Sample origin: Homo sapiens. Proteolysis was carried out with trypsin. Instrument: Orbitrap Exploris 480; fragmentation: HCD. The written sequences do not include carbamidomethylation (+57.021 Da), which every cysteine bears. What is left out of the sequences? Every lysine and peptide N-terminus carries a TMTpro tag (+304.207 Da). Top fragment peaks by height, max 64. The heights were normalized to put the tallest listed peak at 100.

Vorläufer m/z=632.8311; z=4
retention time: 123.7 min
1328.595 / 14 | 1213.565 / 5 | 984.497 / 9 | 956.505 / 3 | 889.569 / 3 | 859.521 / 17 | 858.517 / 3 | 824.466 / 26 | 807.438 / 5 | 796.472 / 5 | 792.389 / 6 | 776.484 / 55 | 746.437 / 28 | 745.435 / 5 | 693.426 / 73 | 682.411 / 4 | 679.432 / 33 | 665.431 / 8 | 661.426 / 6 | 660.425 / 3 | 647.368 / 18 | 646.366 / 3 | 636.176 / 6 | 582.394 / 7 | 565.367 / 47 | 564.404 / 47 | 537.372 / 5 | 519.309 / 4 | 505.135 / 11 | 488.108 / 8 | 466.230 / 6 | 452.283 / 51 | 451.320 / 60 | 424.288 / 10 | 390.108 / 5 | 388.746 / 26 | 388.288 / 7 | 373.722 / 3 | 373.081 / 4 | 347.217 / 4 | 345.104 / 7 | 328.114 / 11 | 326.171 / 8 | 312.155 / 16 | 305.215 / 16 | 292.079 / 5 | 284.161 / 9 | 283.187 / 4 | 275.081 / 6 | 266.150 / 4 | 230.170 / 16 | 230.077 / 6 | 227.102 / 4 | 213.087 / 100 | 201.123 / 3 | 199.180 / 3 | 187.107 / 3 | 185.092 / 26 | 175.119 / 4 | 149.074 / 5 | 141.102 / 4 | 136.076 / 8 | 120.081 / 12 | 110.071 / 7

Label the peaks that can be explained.
451.320 (y1+ +K), 564.404 (y2+ +L), 679.432 (y3+ +D), 776.484 (y4+ +P), 388.746 (y4++), 889.569 (y5+ +L), 452.283 (b1+ +F), 565.367 (b2+ +L), 693.426 (b3+ +Q), 824.466 (b4+ +M), 984.497 (b5+ +C), 1213.565 (b7+ +ND), 1328.595 (b8+ +D), 661.426 (y3-H2O+), 807.438 (b4-NH3+), 424.288 (a1+), 537.372 (a2+), 665.431 (a3+), 796.472 (a4+), 956.505 (a5+), 185.092 (internal-DP-CO), 213.087 (internal-DP), 230.077 (internal-ND), 275.081 (internal-CN), 292.079 (internal-MC), 312.155 (internal-PDV), 326.171 (internal-LPD), 328.114 (internal-DDP), 345.104 (internal-NDD), 390.108 (internal-CND), 505.135 (internal-CNDD), 120.081 (imm(F)), 305.215 (cleaved tag)

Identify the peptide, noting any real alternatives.
1) FLQMCNDDPDVLPDLK [almost certain, 99%]